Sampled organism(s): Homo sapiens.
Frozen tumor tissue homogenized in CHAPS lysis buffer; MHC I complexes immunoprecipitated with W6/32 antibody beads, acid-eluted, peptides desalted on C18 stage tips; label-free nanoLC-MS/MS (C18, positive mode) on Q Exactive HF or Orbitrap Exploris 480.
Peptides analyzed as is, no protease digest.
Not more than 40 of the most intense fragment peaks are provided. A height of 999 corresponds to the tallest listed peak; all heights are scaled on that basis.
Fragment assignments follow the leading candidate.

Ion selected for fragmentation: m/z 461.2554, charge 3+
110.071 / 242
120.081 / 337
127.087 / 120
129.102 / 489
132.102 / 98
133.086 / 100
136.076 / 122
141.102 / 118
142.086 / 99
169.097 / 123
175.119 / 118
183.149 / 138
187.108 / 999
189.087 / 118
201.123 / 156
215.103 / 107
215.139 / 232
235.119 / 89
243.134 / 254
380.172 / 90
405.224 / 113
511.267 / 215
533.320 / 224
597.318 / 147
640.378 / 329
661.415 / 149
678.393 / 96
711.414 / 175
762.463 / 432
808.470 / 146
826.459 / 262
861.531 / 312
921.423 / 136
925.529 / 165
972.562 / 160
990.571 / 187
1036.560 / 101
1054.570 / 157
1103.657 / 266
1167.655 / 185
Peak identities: 175.119 -> y1 +R, 597.318 -> y4 +KFM[Oxidation], 826.459 -> y6 +TK, 925.529 -> y7 +V, 1054.570 -> y8 +E, 1167.655 -> y9 +L, 215.103 -> b2 +DV, 533.320 -> y4-64, 661.415 -> y5-64, 762.463 -> y6-64, 405.224 -> y6-17(2+), 861.531 -> y7-64, 990.571 -> y8-64, 1036.560 -> y8-18, 1103.657 -> y9-64, 187.108 -> a2, 120.081 -> immonium F
Shortlist:
  DVLEVTKKFM[Oxidation]R - very high
Calculated monoisotopic mass: 1380.7435 Da
Error: +0.6 ppm
Intensity explained: 53%
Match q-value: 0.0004
Measured neutral mass: 1380.744 Da